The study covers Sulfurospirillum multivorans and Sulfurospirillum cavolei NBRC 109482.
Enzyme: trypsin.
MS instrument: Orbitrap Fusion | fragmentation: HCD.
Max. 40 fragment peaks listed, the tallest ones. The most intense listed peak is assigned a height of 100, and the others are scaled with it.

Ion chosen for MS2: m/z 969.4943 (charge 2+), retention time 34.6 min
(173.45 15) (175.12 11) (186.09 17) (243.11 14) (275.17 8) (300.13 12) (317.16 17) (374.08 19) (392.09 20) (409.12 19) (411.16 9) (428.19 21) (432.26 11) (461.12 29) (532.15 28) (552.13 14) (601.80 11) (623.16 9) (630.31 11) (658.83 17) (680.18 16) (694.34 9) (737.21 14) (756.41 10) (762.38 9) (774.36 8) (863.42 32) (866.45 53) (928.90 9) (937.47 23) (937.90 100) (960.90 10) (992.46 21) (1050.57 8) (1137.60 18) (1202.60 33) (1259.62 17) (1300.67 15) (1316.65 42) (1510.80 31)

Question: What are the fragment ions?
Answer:
275.17: y2 +QK
866.45: y7
1050.57: y9 +LA
1137.60: y10 +S
1300.67: y11 +Y
1510.80: y13 +PI
186.09: b2 +NA
300.13: b3 +N
428.19: b4 +Q
411.16: b4-NH3

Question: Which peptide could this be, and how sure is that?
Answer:
- NANQPIYSLAPQTHQQK 0.99